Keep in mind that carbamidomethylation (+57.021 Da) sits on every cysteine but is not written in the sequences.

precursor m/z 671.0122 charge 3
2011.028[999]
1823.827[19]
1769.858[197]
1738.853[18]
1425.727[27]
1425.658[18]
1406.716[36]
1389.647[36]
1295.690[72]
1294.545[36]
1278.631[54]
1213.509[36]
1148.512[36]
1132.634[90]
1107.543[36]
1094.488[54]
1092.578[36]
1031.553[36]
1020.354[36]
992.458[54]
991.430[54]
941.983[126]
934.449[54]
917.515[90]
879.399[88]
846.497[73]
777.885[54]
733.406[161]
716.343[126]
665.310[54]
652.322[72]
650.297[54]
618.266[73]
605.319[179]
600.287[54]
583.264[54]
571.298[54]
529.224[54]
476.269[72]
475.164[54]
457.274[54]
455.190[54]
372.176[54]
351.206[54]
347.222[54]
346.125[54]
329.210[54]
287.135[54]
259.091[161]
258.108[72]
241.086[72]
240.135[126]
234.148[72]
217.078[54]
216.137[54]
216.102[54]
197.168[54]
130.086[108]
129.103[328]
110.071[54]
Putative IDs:
1) KISEEEYTNAIKEEISK, near certain
Mods: none
Elemental formula: C87H143N21O33
Calculated monoisotopic mass: 2010.0157 Da
Bonds covered: 12 of 16
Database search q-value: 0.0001
Order taken from the database: S3-E6, S16-K17
Identified fragments: 234.148 -> y2 +SK; 347.222 -> y3 +I; 476.269 -> y4 +E; 605.319 -> y5 +E; 733.406 -> y6 +K; 846.497 -> y7 +I; 917.515 -> y8 +A; 1031.553 -> y9 +N; 1132.634 -> y10 +T; 1295.690 -> y11 +Y; 1769.858 -> y15; 941.983 -> y16^2+ +I; 716.343 -> b6; 879.399 -> b7 +Y; 1094.488 -> b9 +TN; 583.264 -> b10^2+ +A; 1278.631 -> b11 +I; 1406.716 -> b12 +K; 129.103 -> y1-H2O; 130.086 -> y1-NH3; 216.137 -> y2-H2O; 1148.512 -> b10-NH3; 2011.028 -> precursor; 287.135 -> internal TNA; 346.125 -> internal SEE; 372.176 -> internal EEI; 475.164 -> internal SEEE

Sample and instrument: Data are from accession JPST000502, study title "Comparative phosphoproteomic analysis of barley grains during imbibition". Embryos from imbibed half-grains were extracted in 8 M urea, digested with Lys-C and trypsin, and SDB-XC desalted. Phosphopeptides were enriched by HAMMOC titania tips and analysed by LC-MS/MS on a TripleTOF 5600. Conditions of this sample: organism: Hordeum vulgare; strain: Golden Promise; material: embryo; extract: phosphopeptide enrichment (HAMMOC, titania). Enzyme used for proteolysis: trypsin. The mass spectrometer was TripleTOF 5600.